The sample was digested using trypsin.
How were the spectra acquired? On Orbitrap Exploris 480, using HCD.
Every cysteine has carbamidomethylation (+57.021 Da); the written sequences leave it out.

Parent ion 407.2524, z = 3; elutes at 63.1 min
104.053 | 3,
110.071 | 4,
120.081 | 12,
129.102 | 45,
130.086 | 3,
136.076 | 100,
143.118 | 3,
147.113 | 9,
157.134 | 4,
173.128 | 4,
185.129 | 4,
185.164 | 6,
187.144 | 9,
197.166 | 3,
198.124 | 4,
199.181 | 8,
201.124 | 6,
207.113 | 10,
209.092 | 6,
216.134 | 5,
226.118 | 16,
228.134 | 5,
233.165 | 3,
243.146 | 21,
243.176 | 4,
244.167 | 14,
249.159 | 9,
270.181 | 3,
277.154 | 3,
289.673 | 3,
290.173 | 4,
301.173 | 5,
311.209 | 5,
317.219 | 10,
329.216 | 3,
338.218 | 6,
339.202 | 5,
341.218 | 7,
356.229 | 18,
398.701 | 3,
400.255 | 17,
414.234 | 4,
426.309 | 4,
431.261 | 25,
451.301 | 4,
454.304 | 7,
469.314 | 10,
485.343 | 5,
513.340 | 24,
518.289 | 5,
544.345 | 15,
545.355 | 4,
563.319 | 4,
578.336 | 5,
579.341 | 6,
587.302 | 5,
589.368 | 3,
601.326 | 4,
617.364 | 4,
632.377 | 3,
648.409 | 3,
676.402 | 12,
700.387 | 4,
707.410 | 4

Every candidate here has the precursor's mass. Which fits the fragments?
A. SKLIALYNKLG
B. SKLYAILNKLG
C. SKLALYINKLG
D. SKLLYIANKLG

C - SKLALYINKLG.

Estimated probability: 0.99
Fragment matches: 136.076 Y immonium; 198.124 b2-H2O; 216.134 b2; 311.209 b3-H2O; 317.219 y3; 329.216 b3; 356.229 int. INK; 400.255 b4; 414.234 y4-NH3; 426.309 int. KLAL; 431.261 y4; 469.314 int. INKL; 485.343 a5; 513.340 b5; 544.345 y5; 648.409 a6; 676.402 b6; 707.410 y6